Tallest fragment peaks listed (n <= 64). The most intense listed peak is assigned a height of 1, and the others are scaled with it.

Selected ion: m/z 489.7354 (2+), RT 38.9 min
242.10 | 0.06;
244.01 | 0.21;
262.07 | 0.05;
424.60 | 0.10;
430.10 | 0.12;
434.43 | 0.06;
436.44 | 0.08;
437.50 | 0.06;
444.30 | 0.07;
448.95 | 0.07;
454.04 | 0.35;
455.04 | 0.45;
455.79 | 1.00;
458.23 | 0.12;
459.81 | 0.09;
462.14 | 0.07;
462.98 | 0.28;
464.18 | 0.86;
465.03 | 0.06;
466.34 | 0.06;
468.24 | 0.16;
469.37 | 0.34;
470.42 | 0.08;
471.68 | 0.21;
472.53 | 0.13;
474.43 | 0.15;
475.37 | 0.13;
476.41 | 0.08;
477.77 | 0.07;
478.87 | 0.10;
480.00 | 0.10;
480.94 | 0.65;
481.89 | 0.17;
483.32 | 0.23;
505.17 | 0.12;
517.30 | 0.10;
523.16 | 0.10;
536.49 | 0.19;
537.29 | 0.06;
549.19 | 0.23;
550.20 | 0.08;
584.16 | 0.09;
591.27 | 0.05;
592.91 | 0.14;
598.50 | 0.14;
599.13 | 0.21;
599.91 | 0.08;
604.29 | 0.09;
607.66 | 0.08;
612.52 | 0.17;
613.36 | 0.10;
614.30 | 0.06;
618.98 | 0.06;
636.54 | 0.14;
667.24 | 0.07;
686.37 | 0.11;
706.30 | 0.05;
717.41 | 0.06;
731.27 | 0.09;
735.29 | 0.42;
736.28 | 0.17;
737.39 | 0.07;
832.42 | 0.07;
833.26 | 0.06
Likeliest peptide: (cam)-ADWSSLSR (0.60); else AD(cam)WSSLSR (0.05)
Precursor neutral mass: 977.456 Da
Interpreted peaks (top candidate):
mz,ion
244.01,b2
262.07,y2
430.10,b3
444.30,y4-H2O
462.14,y4
480.94,precursor-H2O²⁺
517.30,b4
549.19,y5
550.20,y5 iso1
604.29,b5
735.29,y6
736.28,y6 iso1
832.42,y7-H2O

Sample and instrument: Proteolysis was carried out with trypsin. Precursor fragmentation: CID. The fragment scans are low resolution (about ±0.5 m/z).